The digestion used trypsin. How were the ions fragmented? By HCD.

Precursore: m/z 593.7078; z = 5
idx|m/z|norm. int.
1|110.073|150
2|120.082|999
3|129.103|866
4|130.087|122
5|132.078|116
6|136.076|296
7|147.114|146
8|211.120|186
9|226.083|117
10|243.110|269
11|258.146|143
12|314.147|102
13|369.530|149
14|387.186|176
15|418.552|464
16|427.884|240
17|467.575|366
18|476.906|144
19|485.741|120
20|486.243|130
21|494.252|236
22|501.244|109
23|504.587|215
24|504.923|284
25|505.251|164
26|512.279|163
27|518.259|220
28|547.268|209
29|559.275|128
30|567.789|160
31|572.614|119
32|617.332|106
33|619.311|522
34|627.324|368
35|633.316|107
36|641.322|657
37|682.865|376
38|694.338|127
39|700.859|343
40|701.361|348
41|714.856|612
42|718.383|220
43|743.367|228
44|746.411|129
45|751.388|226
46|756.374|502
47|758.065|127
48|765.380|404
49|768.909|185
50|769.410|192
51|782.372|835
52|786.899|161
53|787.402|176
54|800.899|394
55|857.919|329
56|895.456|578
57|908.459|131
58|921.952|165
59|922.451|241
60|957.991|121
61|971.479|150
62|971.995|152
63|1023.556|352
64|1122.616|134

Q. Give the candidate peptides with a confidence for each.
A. ARMTSFHRFFFTANQVKIYTNQEK
Estimated confidence: confident, 99%
Not ruled out: none found

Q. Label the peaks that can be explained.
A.
y1	147.114
y4	518.259
y5	619.311
y6	782.372
y7	895.456
y8	1023.556
y8^2	512.279
y9	1122.616
y11^2	682.865
y12^2	718.383
y13^2	768.909
b5	547.268
b6	694.338
b8^2	494.252
b9^2	567.789
b10^2	641.322
b10^3	427.884
b11^2	714.856
b11^3	476.906
b12^2	765.380
b13^2	800.899
b14^2	857.919
b15^2	921.952
b16^2	971.479
y1-H2O	129.103
y1-NH3	130.087
y2-H2O	258.146
y3-NH3	387.186
y10-NH3^2	617.332
b2-NH3	211.120
b8-NH3^2	485.741
b9-NH3^2	559.275
b12-H2O^2	756.374
internal NQ	243.110
internal ANQ	314.147
imm H	110.073
imm F	120.082
imm Y	136.076
b8-NH3^2 iso1	486.243
y13^2 iso1	769.410
b15^2 iso1	922.451